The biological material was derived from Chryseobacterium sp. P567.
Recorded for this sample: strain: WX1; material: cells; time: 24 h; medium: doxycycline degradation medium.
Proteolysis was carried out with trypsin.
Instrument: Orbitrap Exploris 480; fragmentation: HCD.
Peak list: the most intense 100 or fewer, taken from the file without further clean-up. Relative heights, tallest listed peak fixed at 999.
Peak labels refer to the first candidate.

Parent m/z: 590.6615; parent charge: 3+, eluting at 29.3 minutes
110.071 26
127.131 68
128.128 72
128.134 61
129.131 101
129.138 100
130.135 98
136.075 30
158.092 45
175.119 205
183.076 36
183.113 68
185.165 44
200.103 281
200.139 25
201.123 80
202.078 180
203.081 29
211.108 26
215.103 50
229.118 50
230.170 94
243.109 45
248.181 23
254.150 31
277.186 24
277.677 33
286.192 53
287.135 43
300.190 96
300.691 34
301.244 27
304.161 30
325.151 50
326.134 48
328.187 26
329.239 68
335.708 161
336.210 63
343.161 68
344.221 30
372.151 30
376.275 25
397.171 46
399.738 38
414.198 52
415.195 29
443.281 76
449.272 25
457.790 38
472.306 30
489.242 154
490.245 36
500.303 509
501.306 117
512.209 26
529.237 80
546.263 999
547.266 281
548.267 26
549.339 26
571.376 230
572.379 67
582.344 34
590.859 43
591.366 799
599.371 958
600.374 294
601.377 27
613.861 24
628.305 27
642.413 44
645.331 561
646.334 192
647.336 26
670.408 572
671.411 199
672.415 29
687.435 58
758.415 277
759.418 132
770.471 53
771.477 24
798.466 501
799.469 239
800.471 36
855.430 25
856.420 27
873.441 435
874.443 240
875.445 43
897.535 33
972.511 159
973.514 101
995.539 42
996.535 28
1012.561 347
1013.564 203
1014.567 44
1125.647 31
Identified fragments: 175.119 is y1, 304.161 is y2, 489.242 is y4, 546.263 is y5, 645.331 is y6, 758.415 is y7, 873.441 is y8, 972.511 is y9, 329.239 is b1, 443.281 is b2, 500.303 is b3, 599.371 is b4, 670.408 is b5, 798.466 is b6, 897.535 is b7, 1012.561 is b8, 1125.647 is b9, 158.092 is y1-NH3, 287.135 is y2-NH3, 415.195 is y3-NH3, 529.237 is y5-NH3, 628.305 is y6-NH3, 855.430 is y8-H2O, 856.420 is y8-NH3, 582.344 is b4-NH3, 995.539 is b8-NH3, 301.244 is a1, 472.306 is a3, 571.376 is a4, 642.413 is a5, 770.471 is a6, 200.103 is int(AQ), 201.123 is int(DL-CO), 215.103 is int(VD), 229.118 is int(DL), 243.109 is int(GGQ), 328.187 is int(VDL), 343.161 is int(QVD), 372.151 is int(GGQE), 414.198 is int(AQVD), 230.170 is cleaved tag, 127.131 is tag reporter, 128.128 is tag reporter, 128.134 is tag reporter, 129.131 is tag reporter, 129.138 is tag reporter, 130.135 is tag reporter, 490.245 is y4 M+1, 501.306 is b3 M+1, 547.266 is y5 M+1, 548.267 is y5 M+2, 572.379 is a4 M+1, 600.374 is b4 M+1, 601.377 is b4 M+2, 646.334 is y6 M+1, 647.336 is y6 M+2, 671.411 is b5 M+1, 672.415 is b5 M+2, 759.418 is y7 M+1, 771.477 is a6 M+1, 799.469 is b6 M+1, 800.471 is b6 M+2, 874.443 is y8 M+1, 875.445 is y8 M+2, 973.514 is y9 M+1, 996.535 is b8-NH3 M+1, 1013.564 is b8 M+1, 1014.567 is b8 M+2
Putative peptide: (+229.16)-VNGVAQVDLVGGQER [0.99]
PTMs: a TMT 6/10/11-plex tag on the N-terminus
Molecular formula: C72[13C]4H129N22[15N]O25
Monoisotopic mass: 1768.9635 Da
Backbone bonds with an ion: 13 of 14
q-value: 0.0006
Observed mass: 1768.963 Da